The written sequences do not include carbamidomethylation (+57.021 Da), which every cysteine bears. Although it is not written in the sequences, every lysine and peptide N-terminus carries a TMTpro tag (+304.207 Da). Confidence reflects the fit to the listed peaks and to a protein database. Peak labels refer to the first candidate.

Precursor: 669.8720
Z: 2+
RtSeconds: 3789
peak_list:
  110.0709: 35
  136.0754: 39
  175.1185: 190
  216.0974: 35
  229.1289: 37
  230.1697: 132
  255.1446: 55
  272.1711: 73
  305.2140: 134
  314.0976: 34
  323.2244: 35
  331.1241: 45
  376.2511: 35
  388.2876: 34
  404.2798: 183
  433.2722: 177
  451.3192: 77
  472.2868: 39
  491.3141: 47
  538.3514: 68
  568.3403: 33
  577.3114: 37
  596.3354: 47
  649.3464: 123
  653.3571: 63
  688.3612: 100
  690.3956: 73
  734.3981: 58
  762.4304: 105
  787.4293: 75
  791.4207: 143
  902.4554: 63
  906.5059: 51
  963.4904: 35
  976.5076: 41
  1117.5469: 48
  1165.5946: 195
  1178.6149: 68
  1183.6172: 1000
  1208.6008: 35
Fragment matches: y1 +R 175.1185; y5 577.3114; y6 +L 690.3956; y9 +SGE 963.4904; b1 +A 376.2511; b4 +SGE 649.3464; b5 +L 762.4304; y2-NH3 229.1289; b7-H2O 976.5076; cleaved tag 305.2140
Proposed peptide: ASGELMTVAR, 90%
Modifications: only the fixed ones; Calculated monoisotopic mass: 1337.7298 Da; Error: -0.2 ppm; Explained intensity: 21%; From protein: Glutamate--cysteine ligase catalytic subunit (Gclc, P97494); Protein's organism: Mus musculus; Neutral mass: 1337.729 Da

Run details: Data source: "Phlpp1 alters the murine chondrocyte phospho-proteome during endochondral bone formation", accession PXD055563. Source species: Mus musculus. Protease for the digest: trypsin. Acquisition instrument: Orbitrap Fusion Lumos.